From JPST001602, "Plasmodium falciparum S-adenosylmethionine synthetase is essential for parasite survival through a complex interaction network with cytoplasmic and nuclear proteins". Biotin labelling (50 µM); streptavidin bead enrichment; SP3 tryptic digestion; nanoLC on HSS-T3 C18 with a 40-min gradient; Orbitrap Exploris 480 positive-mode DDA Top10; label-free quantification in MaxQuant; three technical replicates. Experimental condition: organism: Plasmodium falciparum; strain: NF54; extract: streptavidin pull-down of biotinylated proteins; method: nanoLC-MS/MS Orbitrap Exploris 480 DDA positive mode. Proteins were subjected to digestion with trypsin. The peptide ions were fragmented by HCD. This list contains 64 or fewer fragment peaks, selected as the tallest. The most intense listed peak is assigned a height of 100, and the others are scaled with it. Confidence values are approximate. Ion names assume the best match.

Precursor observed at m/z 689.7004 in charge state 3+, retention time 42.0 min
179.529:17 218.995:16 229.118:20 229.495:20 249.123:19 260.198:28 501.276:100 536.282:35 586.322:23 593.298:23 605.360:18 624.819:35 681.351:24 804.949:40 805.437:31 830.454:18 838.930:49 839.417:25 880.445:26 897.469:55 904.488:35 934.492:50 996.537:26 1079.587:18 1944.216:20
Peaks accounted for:
260.198 y2
593.298 y5
934.492 y8
536.282 y9^2
804.949 y14^2
897.469 b9
996.537 b10
624.819 b12^2
681.351 b13^2
838.930 b16^2
880.445 b9-NH3
229.118 int ID
Rank 1: KGSGEPLIDVHDLISDMIK
Probability correct: 99%
Molecular formula: C90H151N23O30S; Monoisotopic mass: 2066.0718 Da; Precursor mass error: +3.7 ppm; Matched intensity: 53%; Backbone bonds with an ion: 9 of 18; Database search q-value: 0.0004; Residues the ladder does not order: K1-E5, P6-D9, S15-D16, I18-K19